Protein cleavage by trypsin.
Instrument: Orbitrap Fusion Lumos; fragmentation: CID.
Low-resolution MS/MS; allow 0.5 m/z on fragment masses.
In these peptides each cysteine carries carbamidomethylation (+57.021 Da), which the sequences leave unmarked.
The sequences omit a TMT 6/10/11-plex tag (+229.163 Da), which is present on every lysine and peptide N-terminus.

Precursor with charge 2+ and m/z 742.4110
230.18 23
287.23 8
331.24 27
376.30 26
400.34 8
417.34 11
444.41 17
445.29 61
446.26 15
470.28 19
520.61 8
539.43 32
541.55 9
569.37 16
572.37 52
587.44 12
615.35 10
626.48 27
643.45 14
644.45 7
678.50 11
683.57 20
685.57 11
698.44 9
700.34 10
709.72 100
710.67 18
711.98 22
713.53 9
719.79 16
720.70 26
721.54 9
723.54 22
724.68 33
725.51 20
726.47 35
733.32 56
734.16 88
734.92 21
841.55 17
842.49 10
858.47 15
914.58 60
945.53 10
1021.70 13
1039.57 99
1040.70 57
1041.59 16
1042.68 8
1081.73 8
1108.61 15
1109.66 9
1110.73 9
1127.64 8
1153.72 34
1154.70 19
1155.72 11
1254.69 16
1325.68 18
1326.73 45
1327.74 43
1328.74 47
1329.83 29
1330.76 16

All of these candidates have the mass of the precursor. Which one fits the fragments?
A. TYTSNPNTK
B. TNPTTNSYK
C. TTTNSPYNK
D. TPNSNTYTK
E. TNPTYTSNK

The answer is TNPTTNSYK, option B. Matched b and y ions per candidate: 5 for A, 13 for B, 5 for C, 4 for D and 10 for E.

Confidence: 99%
Ion assignments: y7 = 1039.57; b2 = 445.29; y7 13C = 1040.70; precursor-H2O++ = 733.32; b5-H2O = 726.47; y8 = 1153.72; y2 = 539.43; b1 = 331.24; y3 = 626.48; y1 = 376.30; y8 13C = 1154.70; y5 = 841.55; b6 = 858.47; b2 13C = 446.26; b8 = 1108.61; b4 = 643.45; a2 = 417.34; a4 = 615.35; y5 13C = 842.49; b7 = 945.53; b8 13C = 1109.66; y7++ = 520.61; b4 13C = 644.45